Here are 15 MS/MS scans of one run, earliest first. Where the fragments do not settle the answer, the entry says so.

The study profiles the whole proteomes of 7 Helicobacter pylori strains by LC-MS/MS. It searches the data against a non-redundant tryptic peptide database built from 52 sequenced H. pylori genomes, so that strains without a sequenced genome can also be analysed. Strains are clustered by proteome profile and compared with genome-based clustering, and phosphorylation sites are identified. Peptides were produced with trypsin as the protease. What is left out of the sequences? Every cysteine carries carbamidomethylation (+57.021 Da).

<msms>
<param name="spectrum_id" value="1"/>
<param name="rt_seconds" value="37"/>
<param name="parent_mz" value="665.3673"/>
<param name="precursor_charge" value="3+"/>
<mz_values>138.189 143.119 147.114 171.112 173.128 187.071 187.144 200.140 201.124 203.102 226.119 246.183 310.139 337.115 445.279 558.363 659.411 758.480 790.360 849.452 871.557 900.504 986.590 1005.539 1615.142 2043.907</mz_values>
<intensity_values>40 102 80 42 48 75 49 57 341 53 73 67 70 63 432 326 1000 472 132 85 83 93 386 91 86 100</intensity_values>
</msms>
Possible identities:
1. GIYPTESFIDIVTLAQVK (99%)
PTMs: none
Bonds covered: 9 of 17
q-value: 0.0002
Observed mass: 1993.080 Da
Fragment ions:
143.119,a2
147.114,y1
171.112,b2
173.128,VT-CO internal
201.124,VT internal
246.183,y2
445.279,y4
558.363,y5
659.411,y6
758.480,y7
871.557,y8
986.590,y9

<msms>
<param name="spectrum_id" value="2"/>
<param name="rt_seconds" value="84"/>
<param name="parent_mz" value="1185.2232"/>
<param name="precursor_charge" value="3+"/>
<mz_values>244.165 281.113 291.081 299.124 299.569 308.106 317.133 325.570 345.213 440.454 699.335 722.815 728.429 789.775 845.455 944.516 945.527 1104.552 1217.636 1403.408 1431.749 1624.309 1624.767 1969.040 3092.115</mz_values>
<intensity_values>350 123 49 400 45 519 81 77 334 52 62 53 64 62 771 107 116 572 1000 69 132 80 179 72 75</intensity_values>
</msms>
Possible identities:
1. FCPTGGISADNM(+15.99)HSYLNLENVLCVGGSWLTPK (60%)
Observed mass: 3552.648 Da
Fragment ions:
244.165,y2
308.106,b2
345.213,y3
845.455,y8
944.516,y9
945.527,y9 isotope
1104.552,y10
1217.636,y11

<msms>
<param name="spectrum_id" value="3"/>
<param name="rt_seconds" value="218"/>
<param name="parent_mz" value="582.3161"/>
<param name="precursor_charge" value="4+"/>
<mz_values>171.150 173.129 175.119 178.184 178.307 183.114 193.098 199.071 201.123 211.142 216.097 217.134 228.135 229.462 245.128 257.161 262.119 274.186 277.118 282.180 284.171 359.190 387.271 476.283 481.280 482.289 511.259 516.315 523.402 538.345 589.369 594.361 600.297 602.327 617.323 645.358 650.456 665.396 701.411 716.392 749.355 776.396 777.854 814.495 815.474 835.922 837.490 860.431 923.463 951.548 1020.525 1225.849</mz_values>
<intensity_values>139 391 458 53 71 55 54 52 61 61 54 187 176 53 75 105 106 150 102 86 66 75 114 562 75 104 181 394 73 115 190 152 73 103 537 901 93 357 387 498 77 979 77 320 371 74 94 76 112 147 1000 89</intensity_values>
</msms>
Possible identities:
1. APLAQIAINAGYDGGVVVNEVQK (90%)
PTMs: none
Bonds covered: 6 of 22
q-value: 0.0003
Observed mass: 2325.235 Da
Fragment ions:
257.161,y2-H2O
282.180,b3
481.280,b5
594.361,b6
600.297,y5-NH3
617.323,y5
665.396,b7
716.392,y6
Probably co-isolated: SLFEASEISGITPANLDVLHLYIHLR/5 at m/z 582.52, with y1 175.119, b2 201.123, y4 538.345, y5 701.411, y6 814.495, y7 951.548

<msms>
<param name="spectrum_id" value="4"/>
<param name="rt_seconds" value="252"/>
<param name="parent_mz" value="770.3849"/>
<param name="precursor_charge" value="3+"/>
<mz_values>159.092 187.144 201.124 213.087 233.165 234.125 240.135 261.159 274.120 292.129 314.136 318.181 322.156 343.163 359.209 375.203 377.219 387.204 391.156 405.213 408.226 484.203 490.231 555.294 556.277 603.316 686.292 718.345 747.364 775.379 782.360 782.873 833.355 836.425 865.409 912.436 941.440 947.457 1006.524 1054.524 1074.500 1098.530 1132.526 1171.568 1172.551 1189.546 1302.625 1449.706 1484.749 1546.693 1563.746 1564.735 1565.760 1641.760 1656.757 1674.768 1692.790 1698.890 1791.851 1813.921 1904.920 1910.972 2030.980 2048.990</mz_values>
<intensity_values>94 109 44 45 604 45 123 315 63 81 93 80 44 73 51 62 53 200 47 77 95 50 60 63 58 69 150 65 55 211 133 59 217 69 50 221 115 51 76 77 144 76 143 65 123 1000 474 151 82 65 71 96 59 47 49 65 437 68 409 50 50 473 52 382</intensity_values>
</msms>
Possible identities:
1. IFGSIVENFIGGYHGYFFNK (99%)
PTMs: none
Bonds covered: 17 of 19
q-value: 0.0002
Observed mass: 2308.133 Da
Fragment ions:
201.124,SI internal
233.165,a2
261.159,b2
274.120,FGS-H2O internal
292.129,FGS internal
318.181,b3
343.163,VEN internal
375.203,NFI internal
377.219,a4
387.204,b4-H2O
405.213,b4
408.226,y3
490.231,VENF internal
555.294,y4
718.345,y5
775.379,y6
782.360,y13++
912.436,y7
1098.530,y19++
1132.526,y9
1189.546,y10
1302.625,y11
1449.706,y12
1546.693,y13-NH3
1563.746,y13
1674.768,y14-H2O
1692.790,y14
1791.851,y15
1904.920,y16
2030.980,b18-H2O
2048.990,b18

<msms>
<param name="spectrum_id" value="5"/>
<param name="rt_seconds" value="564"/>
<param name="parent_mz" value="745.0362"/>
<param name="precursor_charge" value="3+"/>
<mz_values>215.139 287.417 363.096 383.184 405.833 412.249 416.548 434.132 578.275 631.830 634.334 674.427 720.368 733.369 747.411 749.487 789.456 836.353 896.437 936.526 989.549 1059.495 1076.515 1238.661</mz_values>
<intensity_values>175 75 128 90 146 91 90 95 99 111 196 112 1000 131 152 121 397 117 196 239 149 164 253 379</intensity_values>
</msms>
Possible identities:
1. VIQELDLFESYYAEIDASK (60%)
Observed mass: 2232.087 Da
Fragment ions:
733.369,y7
896.437,y8
1059.495,y9

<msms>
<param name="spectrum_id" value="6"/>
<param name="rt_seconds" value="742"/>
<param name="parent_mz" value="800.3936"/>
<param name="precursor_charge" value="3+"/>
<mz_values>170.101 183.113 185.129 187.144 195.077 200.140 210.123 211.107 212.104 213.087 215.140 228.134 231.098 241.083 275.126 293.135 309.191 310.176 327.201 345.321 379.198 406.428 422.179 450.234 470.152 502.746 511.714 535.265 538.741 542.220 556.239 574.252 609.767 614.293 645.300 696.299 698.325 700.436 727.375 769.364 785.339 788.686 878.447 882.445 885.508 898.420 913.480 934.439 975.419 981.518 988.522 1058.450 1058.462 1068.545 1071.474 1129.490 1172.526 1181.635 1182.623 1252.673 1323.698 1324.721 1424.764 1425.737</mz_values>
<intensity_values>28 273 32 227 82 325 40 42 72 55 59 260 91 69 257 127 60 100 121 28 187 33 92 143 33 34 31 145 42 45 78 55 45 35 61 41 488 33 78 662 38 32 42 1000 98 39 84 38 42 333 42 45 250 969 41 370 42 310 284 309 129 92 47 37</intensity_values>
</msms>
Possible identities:
1. QVVCAASDGATAALSVISYLEHH (90%)
PTMs: only the fixed ones
Bonds covered: 6 of 22
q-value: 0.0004
Observed mass: 2398.159 Da
Fragment ions:
200.140,a2
210.123,b2-H2O
211.107,b2-NH3
228.134,b2
275.126,y2-H2O
293.135,y2
309.191,b3-H2O
310.176,b3-NH3
327.201,b3
422.179,y3
535.265,y4
698.325,y5

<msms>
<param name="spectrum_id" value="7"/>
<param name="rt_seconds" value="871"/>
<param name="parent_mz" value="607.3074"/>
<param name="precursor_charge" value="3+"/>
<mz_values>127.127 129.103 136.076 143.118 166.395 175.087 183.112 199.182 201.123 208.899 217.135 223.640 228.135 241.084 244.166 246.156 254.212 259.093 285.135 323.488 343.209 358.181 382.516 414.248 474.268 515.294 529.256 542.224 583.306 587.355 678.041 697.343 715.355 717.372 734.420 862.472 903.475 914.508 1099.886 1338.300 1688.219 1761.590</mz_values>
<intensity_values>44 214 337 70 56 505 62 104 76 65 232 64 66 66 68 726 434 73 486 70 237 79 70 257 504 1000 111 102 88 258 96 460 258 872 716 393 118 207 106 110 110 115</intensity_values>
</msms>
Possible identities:
1. EELMGMLLSVW(+15.99)TAPAR (75%)
2. EELMGM(+15.99)LLSVWTAPAR (10%)
The doubt is over which residue is modified.
Observed mass: 1818.900 Da
Fragment ions under the best match:
241.084,b2-H2O
246.156,y2
259.093,b2
343.209,y3
414.248,y4
515.294,y5
542.224,b5-H2O
717.372,y6
903.475,y8

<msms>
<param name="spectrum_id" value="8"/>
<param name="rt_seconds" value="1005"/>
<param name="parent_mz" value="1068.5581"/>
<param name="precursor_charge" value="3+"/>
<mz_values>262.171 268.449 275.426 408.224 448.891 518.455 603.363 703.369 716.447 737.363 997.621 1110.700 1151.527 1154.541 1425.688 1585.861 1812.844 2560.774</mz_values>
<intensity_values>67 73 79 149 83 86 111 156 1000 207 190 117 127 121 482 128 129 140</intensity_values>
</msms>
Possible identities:
1. RGYIILPIALEESEIQNLDEAVNNTNFK (90%)
PTMs: none
Bonds covered: 7 of 27
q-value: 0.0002
Observed mass: 3202.652 Da
Fragment ions:
408.224,y3
603.363,b5
716.447,b6
737.363,y6
997.621,b9
1110.700,b10
1151.527,y10

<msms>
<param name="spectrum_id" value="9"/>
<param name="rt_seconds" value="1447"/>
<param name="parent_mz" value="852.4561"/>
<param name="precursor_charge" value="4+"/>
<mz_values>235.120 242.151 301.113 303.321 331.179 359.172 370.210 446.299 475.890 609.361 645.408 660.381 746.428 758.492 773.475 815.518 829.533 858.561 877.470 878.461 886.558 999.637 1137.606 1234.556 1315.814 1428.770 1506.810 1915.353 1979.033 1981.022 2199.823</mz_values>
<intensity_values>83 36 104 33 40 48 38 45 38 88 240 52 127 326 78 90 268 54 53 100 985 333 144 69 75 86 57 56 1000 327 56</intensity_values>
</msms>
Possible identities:
1. APHLLLLAGIQGDEPGGFNAANLFLMHYSVLK (90%)
PTMs: none
Bonds covered: 12 of 31
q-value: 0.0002
Observed mass: 3405.795 Da
Fragment ions:
235.120,PH internal
242.151,IQ internal
301.113,QGD internal
359.172,PGGF internal
370.210,AGIQ internal
446.299,y4
609.361,y5
645.408,b6
746.428,y6
758.492,b7
829.533,b8
858.561,a9
877.470,y7
886.558,b9
999.637,b10
1137.606,y9
1428.770,b14
1506.810,y13
1979.033,y18

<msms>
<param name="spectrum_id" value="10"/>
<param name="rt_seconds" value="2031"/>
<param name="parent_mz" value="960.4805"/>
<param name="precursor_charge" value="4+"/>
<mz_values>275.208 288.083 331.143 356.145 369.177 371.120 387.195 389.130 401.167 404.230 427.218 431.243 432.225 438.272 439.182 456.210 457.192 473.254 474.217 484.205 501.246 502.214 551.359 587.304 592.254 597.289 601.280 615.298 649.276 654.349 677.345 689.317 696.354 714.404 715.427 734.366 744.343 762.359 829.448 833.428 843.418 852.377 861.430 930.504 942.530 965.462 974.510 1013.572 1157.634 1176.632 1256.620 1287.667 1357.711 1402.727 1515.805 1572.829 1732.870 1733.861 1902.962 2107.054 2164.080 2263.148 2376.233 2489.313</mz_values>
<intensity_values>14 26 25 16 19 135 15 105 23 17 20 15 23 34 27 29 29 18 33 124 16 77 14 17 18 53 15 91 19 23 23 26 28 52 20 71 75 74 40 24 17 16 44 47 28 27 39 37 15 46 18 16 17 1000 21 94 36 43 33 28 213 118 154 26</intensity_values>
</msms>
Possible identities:
1. ETVTNLNNSIAHFGTQEQQIQQAENIADTLVHFK (60%)
Observed mass: 3837.893 Da
Fragment ions:
431.243,y3
930.504,y8
1157.634,y10
1357.711,y12
Probably co-isolated: DGDTILVGGFGLCGIPEYAIDYIYKK/3 at m/z 959.82, with y2 275.208, b3 288.083, b4 389.130, y3 438.272, b5 502.214, y4 551.359, b6 615.298, y6 829.448, y7 942.530, y8 1013.572, y9 1176.632, y11 1402.727, y12 1515.805, y13 1572.829, y14 1732.870, y16 1902.962, y18 2107.054, y19 2164.080, y20 2263.148, y21 2376.233, y22 2489.313

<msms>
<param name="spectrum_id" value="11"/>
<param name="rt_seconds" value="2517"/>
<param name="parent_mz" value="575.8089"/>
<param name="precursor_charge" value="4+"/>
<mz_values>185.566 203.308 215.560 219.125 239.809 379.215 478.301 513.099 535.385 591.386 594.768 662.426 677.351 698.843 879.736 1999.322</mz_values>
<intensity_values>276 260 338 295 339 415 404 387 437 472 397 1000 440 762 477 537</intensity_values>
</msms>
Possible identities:
1. IAMLSSHHIYAGDELAILFAK (60%)
Observed mass: 2299.206 Da
Fragment ions:
478.301,y4
591.386,y5
662.426,y6
698.843,b13++

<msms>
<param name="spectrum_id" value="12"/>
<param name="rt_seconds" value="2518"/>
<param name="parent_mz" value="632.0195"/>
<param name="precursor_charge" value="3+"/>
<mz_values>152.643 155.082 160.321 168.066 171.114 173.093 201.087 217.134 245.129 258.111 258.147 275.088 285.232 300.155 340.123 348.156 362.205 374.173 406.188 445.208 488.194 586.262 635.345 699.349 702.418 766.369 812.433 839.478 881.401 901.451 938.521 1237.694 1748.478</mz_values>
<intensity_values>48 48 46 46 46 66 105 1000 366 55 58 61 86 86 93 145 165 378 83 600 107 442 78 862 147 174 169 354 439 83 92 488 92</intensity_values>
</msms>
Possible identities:
1. PFEAVIGLEVHVQLNTK (90%)
PTMs: none
Bonds covered: 7 of 16
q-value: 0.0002
Observed mass: 1893.037 Da
Fragment ions:
171.114,AV internal
173.093,y3-NH3++
201.087,EA internal
217.134,a2
245.129,b2
300.155,EAV internal
348.156,FEA internal
362.205,y3
374.173,b3
445.208,b4
702.418,y6
839.478,y7
1237.694,y11
Probably co-isolated: DSHFVILAEDGNTFEAK/3 at m/z 631.64, with b5 586.262, b6 699.349, b7 812.433, y8 881.401

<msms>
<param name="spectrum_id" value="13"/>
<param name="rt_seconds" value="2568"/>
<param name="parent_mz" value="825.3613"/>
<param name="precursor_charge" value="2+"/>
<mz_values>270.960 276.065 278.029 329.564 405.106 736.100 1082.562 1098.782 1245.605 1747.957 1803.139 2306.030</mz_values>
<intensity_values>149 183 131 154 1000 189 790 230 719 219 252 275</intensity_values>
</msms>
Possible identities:
1. CDEYGSIVVDFSMK (60%)
Observed mass: 1648.708 Da
Fragment ions:
276.065,b2
405.106,b3
1082.562,y10
1245.605,y11

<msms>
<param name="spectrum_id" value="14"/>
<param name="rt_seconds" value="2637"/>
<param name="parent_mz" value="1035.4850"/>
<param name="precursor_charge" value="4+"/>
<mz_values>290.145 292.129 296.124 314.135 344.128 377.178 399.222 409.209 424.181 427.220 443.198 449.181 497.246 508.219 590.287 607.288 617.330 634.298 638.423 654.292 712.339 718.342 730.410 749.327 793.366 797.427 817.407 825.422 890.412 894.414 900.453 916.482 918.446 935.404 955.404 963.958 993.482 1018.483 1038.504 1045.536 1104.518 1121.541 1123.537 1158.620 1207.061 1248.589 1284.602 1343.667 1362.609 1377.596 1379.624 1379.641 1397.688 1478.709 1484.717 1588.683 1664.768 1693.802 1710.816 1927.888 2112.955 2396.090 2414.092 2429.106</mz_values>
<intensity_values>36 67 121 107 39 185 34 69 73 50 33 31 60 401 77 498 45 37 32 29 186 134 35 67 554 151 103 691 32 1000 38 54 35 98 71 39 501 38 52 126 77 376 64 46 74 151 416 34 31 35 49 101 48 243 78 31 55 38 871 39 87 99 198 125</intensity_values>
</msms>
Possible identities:
1. RDPQTNLPNPDMVWDFW(+15.99)SNVPESLYQVTWVMSDR (95%)
PTMs: oxidation on W17
Bonds covered: 19 of 33
Observed mass: 4137.911 Da
Fragment ions:
290.145,y2
292.129,YQ internal
296.124,PES-H2O internal
314.135,PES internal
344.128,PDM internal
377.178,y3
424.181,PNPD internal
427.220,PESL internal
443.198,PDMV internal
449.181,WDF internal
497.246,b4
508.219,y4
607.288,y5
634.298,y10-NH3++
654.292,PNPDMV internal
712.339,b6
718.342,PESLYQ internal
793.366,y6
797.427,a7
825.422,b7
890.412,b15++
894.414,y7
993.482,y8
1104.518,y9-NH3
1121.541,y9
1248.589,b11
1284.602,y10
1362.609,b12-NH3
1379.641,b12
1397.688,y11
1478.709,b13
1484.717,y12
1693.802,y14-NH3
1710.816,y14
2429.106,b20

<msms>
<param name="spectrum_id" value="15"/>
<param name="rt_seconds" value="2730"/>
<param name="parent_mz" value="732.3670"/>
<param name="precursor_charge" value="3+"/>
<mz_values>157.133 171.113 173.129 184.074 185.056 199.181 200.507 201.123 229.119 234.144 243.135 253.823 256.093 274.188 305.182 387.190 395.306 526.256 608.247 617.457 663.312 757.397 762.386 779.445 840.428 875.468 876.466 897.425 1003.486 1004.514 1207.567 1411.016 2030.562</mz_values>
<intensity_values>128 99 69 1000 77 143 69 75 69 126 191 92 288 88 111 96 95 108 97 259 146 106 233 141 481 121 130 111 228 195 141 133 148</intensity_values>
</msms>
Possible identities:
1. DSALIGQFGVGFYSAFMVASK (90%)
PTMs: none
Bonds covered: 6 of 20
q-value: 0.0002
Observed mass: 2194.079 Da
Fragment ions:
185.056,b2-H2O
234.144,y2
256.093,b3-H2O
305.182,y3
387.190,b4
840.428,y8
1003.486,y9
1207.567,y11